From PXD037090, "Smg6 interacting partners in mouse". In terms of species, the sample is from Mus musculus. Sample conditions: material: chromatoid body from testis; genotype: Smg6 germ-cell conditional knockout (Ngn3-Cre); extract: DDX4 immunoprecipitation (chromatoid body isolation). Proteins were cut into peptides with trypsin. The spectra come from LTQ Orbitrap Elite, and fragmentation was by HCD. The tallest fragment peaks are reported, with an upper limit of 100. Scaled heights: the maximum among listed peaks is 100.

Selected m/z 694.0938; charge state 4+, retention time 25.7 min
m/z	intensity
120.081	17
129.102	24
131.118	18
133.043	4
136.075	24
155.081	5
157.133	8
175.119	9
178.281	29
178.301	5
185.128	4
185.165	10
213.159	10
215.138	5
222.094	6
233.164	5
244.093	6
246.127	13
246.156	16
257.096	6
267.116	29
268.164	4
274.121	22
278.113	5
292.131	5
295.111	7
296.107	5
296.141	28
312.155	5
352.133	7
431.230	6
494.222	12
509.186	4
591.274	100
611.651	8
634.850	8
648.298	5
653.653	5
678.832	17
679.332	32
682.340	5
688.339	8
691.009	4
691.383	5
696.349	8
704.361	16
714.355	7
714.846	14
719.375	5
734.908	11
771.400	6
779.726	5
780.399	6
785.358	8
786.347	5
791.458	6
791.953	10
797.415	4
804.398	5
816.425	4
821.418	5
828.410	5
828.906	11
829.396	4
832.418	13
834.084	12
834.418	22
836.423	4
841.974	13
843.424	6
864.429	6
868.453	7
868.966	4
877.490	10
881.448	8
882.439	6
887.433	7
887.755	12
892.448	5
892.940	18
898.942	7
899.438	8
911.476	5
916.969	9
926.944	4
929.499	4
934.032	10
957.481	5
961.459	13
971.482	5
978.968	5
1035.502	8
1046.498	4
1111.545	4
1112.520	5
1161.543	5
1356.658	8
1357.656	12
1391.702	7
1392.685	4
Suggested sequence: LC[+57.0215]YNADFEKLKPGYLEQLPGMMR (confidence 90%)
Mods: carbamidomethylation on C2; Molecular formula: C124H193N31O35S3; Theoretical neutral mass: 2772.3438 Da; Error: +0.8 ppm; From protein: Glutathione S-transferase Mu 7 (Gstm7, Q80W21); Observed mass: 2772.346 Da; Order not fixed by the main ion series: Y3-K11, P12-L15
Assigned peaks: imm F (120.081), imm C(cam) (133.043), imm Y (136.075), y1 (175.119), a2 (246.127), internal LPG (268.164), b2 (274.121), y5++ (296.141), internal PGYL (431.230), y4 (494.222), y5 (591.274), y12++ (696.349), y6 (704.361), b20+++ (779.726), y7 (832.418), y21+++ (834.084), y21+++ M+1 (834.418), y22+++ (887.433), y8 (961.459), b16++ (971.482), b17++ (1035.502), y12 (1391.702)